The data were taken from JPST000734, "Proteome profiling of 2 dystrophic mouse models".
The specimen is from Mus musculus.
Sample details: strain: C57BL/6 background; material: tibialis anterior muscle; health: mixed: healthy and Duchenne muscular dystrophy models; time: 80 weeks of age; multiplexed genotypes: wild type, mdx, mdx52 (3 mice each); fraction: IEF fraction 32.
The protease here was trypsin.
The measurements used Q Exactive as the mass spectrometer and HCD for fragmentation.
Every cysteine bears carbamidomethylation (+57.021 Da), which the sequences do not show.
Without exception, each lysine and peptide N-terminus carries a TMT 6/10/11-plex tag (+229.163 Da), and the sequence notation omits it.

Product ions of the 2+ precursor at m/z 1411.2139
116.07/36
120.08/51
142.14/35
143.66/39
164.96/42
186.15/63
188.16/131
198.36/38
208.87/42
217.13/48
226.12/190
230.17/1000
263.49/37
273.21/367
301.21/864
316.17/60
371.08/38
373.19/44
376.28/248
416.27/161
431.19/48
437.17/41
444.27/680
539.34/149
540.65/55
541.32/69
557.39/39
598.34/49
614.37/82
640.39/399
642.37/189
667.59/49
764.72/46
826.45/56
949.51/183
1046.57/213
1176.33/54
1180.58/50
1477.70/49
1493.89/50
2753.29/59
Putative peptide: AE[+14.0157]PTPSPQFPFADM[+15.9949]PPPDTYK 0.80
Neutral mass: 2820.413 Da
Peak assignments: F immonium (120.08), internal PQ (226.12), tag ion (230.17), a1 (273.21), b1 (301.21), internal PFA (316.17), internal PQF (373.19), y1 (376.28), a2 (416.27), internal PFAD (431.19), b2 (444.27), y2 (539.34), b3 (541.32), a4 (614.37), y3 (640.39), b4 (642.37), b6 (826.45), y6 (949.51), y7 (1046.57), y19-H2O++ (1180.58)